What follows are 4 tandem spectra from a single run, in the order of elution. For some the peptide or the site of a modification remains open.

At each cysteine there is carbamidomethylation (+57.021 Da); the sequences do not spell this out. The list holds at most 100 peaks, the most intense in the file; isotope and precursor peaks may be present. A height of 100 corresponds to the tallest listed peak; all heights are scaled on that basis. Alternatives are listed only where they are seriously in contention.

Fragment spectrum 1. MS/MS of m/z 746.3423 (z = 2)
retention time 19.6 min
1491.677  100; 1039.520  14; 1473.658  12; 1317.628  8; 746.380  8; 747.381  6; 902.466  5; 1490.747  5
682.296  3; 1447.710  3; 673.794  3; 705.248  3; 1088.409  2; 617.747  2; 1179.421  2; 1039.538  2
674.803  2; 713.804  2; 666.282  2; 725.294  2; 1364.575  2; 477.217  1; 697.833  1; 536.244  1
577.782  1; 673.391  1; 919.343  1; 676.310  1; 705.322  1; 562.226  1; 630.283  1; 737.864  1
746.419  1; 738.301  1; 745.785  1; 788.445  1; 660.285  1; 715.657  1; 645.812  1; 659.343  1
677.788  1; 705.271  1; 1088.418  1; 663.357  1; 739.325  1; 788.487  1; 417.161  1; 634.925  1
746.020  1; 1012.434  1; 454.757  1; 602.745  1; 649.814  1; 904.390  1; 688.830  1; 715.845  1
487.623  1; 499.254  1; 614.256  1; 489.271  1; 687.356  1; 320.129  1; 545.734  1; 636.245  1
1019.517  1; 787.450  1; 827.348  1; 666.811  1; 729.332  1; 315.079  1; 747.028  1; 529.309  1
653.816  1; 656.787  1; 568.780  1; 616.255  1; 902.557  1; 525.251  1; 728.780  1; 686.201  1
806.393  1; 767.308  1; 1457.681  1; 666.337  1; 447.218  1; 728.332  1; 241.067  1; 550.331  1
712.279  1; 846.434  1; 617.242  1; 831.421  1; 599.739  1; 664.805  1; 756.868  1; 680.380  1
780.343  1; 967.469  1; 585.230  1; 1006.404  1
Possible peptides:
1. SSYDHDNQRELK - almost certain
Measured neutral mass: 1490.670 Da
Marked peaks: y5 673.39, y6 +N 787.45, y7 +D 902.47, y8 +H 1039.52, y9^2 +D 577.78, y10 +Y 1317.63, b6 705.25, y9-H2O^2 568.78, b3-H2O 320.13, precursor 1491.68

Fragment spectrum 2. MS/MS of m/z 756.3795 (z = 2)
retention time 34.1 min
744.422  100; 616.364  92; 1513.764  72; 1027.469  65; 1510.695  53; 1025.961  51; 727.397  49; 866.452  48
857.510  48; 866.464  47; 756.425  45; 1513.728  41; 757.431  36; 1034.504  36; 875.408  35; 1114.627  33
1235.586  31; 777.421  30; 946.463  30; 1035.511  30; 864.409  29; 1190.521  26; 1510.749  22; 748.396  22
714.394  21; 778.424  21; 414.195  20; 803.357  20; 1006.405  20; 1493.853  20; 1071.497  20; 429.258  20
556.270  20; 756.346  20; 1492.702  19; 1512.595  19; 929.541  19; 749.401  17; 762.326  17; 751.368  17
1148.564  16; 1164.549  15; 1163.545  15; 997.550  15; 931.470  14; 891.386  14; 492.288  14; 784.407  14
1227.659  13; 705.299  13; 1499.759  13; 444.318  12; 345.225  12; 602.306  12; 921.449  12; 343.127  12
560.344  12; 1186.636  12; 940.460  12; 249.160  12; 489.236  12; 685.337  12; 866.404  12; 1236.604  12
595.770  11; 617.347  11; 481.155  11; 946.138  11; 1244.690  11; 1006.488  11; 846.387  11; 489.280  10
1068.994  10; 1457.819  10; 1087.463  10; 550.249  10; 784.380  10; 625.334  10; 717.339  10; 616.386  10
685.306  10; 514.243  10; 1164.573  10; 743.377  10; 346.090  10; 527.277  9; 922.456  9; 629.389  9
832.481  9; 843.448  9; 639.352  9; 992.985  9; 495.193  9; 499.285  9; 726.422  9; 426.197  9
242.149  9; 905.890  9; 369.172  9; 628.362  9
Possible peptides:
1. LYAEEEGEVFLGR - about even
Measured neutral mass: 1510.744 Da
Marked peaks: y3 +LGR 345.23, y4 +F 492.29, y7 +GEV 777.42, y10 +EEE 1164.55, y11 +A 1235.59, a2 249.16, y7 13C 778.42

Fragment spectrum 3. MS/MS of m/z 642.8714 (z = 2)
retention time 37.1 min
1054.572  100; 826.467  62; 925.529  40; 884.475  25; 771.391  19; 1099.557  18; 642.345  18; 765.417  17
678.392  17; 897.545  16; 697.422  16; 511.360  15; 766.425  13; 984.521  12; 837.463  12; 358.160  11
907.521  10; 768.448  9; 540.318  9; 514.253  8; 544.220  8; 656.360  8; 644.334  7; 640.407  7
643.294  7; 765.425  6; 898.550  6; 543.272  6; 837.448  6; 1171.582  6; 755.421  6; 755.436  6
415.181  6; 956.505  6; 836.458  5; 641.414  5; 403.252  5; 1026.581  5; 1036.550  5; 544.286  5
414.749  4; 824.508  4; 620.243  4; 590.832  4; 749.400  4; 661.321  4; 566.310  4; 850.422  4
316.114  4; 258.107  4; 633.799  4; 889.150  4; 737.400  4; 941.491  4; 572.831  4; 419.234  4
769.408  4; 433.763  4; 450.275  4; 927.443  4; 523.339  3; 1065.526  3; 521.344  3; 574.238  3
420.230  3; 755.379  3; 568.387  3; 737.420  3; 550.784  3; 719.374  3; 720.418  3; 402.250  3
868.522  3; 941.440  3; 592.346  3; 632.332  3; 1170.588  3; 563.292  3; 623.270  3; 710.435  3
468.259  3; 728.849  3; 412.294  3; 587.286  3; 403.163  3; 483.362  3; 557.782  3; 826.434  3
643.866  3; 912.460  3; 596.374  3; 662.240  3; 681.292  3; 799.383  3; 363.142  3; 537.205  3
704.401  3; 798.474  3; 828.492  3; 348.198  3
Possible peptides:
1. GIIKVGEEVEIV - almost certain
Measured neutral mass: 1283.728 Da
Marked peaks: b4 412.29, b5 +V 511.36, b6 +G 568.39, b7 +E 697.42, b8 +E 826.47, b9 +V 925.53, b10 +E 1054.57, y9-NH3 984.52, b9-H2O 907.52, b10-H2O 1036.55, a5 483.36, a8 798.47, a9 897.55, a10 1026.58, int. GEE 316.11, int. EEV 358.16, int. VGEE 415.18, a9 13C 898.55

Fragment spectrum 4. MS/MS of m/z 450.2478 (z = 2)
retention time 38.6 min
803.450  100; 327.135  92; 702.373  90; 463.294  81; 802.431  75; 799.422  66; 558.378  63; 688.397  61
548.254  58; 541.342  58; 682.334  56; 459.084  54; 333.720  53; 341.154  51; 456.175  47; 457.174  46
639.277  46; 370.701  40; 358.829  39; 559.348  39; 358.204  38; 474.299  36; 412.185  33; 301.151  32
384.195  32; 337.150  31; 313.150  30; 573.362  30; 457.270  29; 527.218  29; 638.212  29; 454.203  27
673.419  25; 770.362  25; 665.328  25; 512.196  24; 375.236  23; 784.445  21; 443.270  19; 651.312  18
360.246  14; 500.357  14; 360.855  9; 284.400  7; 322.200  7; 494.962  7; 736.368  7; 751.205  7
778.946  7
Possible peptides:
1. PNDVVSIR - almost certain
Measured neutral mass: 898.481 Da
Marked peaks: y3 +SIR 375.24, y4 +V 474.30, y5 +V 573.36, y6 +D 688.40, y7 +N 802.43, b3 +PND 327.14, y3-NH3 358.20, y4-NH3 457.27, y7-H2O 784.45

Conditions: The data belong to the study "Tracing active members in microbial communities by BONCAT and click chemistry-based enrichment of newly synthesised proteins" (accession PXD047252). The study's record names Saccharomyces cerevisiae and Escherichia coli str. K-12 substr. W3110. The study develops a workflow to enrich newly synthesised proteins labelled by BONCAT (azidohomoalanine) using click chemistry and streptavidin affinity capture for metaproteomics. It was tested on a mixture of AHA-labelled E. coli shifted from glucose to lactose and unlabelled yeast. It was then applied to a laboratory biogas reactor community shifted from glucose to ethanol. The sample: extract: newly synthesised protein eluate (amino acid-blocked streptavidin beads). Protein digestion was performed with trypsin. Instrument = Bruker Daltonics timsTOF series.